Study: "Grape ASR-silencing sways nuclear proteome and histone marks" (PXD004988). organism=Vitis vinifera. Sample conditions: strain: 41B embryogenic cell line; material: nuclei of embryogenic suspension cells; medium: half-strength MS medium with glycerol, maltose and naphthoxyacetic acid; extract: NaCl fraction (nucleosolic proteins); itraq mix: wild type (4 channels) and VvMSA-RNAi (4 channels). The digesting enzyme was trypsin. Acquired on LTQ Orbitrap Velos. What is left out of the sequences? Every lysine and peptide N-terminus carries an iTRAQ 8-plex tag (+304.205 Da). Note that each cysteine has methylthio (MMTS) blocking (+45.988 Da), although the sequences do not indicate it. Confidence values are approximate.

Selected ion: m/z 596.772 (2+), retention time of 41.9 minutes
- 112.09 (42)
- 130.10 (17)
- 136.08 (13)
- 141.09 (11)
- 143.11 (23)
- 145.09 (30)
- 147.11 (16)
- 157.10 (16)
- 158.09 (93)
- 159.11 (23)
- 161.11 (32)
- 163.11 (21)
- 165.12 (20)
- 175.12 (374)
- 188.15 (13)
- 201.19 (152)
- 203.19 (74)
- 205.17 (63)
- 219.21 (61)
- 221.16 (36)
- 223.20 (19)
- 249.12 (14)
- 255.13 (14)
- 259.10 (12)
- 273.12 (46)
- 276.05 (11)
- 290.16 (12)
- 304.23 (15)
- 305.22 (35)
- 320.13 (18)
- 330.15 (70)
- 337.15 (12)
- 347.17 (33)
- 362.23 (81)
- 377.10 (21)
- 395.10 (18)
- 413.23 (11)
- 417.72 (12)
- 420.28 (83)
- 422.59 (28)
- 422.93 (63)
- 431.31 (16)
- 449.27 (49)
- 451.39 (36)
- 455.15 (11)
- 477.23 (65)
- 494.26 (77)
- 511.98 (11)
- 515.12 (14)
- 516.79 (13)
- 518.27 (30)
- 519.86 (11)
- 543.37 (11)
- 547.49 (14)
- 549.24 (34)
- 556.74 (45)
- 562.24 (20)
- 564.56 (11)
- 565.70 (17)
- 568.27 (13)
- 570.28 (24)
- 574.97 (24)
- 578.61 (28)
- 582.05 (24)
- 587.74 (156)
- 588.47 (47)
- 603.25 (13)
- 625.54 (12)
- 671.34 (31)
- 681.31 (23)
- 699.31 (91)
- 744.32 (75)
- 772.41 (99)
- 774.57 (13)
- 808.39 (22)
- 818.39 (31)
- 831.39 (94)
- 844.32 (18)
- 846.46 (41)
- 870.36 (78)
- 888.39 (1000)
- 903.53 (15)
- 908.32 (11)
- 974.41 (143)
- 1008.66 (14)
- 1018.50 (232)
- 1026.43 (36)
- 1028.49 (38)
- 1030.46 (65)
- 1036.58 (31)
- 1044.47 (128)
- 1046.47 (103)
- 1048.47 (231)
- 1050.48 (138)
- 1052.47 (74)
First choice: GSCTFGDR
Estimated confidence: high
Modifications: only the fixed ones; Elemental formula: C41[13C]7H77N14[15N]O16S2; Calculated mass: 1191.5319 Da; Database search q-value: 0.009; Neutral mass: 1191.529 Da; Order not fixed by the main ion series: C3-T4
Labelled peaks: 112.09 [immonium R-NH3] | 158.09 [y(1)-NH3] | 175.12 [y(1)] | 273.12 [y(2)-NH3] | 290.16 [y(2)] | 330.15 [y(3)-NH3] | 347.17 [y(3)] | 362.23 [b(1)] | 449.27 [b(2)] | 477.23 [y(4)-NH3] | 494.26 [y(4)] | 570.28 [a(3)] | 681.31 [b(4)-H2O] | 699.31 [b(4)]